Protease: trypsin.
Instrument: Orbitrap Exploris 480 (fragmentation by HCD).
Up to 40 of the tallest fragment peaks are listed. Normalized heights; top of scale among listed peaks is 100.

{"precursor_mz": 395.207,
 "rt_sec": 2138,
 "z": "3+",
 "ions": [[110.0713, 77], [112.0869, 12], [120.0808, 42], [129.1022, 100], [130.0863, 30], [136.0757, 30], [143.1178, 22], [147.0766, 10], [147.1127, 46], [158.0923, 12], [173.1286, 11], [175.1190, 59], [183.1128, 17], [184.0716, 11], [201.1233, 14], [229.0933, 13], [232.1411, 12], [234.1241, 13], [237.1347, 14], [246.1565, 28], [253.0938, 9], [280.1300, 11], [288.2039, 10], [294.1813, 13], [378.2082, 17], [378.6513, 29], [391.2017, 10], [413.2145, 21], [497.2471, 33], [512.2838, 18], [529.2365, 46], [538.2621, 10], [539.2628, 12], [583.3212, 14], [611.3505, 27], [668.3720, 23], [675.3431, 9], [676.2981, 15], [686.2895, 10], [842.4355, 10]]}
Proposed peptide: NNISSGVVHEK [firm]
Molecular formula: C49H82N16O18
Backbone bonds with an ion: 8 of 10
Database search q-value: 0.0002
Residues whose order the peaks leave open: H9-E10
Matched peaks: 110.0713 -> immonium H, 129.1022 -> y1-H2O+, 130.0863 -> y1-NH3+, 147.1127 -> y1+, 229.0933 -> b2+, 378.2082 -> y7++, 413.2145 -> y3+, 512.2838 -> y4+, 611.3505 -> y5+, 668.3720 -> y6+, 842.4355 -> y8+